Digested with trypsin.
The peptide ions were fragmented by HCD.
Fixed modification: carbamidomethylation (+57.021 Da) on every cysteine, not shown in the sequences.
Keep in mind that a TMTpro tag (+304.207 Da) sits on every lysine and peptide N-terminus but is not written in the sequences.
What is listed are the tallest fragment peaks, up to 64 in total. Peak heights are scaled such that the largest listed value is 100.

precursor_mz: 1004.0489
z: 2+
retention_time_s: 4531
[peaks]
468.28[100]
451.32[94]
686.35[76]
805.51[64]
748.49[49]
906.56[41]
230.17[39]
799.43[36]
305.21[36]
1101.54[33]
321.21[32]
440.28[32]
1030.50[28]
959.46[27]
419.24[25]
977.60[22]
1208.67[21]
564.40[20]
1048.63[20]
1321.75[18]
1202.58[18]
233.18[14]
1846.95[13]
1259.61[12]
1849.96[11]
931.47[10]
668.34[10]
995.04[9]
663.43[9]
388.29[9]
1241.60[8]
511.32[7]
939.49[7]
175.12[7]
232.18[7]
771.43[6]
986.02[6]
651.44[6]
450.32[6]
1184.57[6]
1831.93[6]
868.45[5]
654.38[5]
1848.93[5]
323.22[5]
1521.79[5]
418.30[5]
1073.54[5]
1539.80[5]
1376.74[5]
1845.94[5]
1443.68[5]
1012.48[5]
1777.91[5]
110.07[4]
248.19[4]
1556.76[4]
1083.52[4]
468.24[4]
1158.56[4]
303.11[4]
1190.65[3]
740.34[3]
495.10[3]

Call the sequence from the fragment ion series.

The uncharged mass of the precursor at m/z 1004.0489 (2+) is 2006.083 Da.

y fragments, read from the C-terminus, starting with one water and one proton (19.018):
y1 451.32: +432.30 = K(+304.21)
y2 564.40: +113.08 = L/I
y3 651.44: +87.04 = S
y4 748.49: +97.05 = P
y5 805.51: +57.02 = G
y6 906.56: +101.05 = T
y7 977.60: +71.04 = A
y8 1048.63: +71.03 = A
y9 1208.67: +160.04 = C(+57.02)
y10 1321.75: +113.08 = L/I
Last y ion to whole peptide (MH+): 685.34 = an unresolved gap

b series from the N-terminal end, starting value H+ (1.007):
b1 468.28: +467.27 = Y with the terminal +304.21
b ion 686.35: +218.07 = a gap that fits A + M(+15.99), or M + S (order open)
b ion 799.43: +113.08 = L/I
b ion 959.46: +160.03 = C(+57.02)
b ion 1030.50: +71.04 = A
b ion 1101.54: +71.04 = A
b ion 1202.58: +101.04 = T
b ion 1259.61: +57.03 = G
b ion 1443.68: +184.07 = a gap that fits P + S (order open)
b ion 1556.76: +113.08 = L/I
How far from the last b ion to MH+ minus water? 432.32 = K(+304.21)

That gives Y<gap 218.07>LCAATGPSLK; these steps do not settle the rest. Any L could be I.

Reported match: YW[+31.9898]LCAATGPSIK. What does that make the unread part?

W[+31.9898] accounts for the 218.07 gap (calc. 218.069).
Total: 2006.079 Da calculated, 2006.083 Da from the precursor.

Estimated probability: 90%
Fragment assignments:
468.28,b(1)
451.32,y(1)
686.35,b(2)
805.51,y(5)
748.49,y(4)
906.56,y(6)
799.43,b(3)
305.21,tag ion
1101.54,b(6)
440.28,a(1)
1030.50,b(5)
959.46,b(4)
977.60,y(7)
1208.67,y(9)
564.40,y(2)
1048.63,y(8)
1321.75,y(10)
1202.58,b(7)
1259.61,b(8)
931.47,a(4)
668.34,b(2)-H2O
995.04,precursor-H2O^2+
1241.60,b(8)-H2O
771.43,a(3)
651.44,y(3)
1184.57,b(7)-H2O
1073.54,a(6)
1443.68,b(10)
1012.48,b(5)-H2O
1556.76,b(11)
1083.52,b(6)-H2O
303.11,CAA internal
1190.65,y(9)-H2O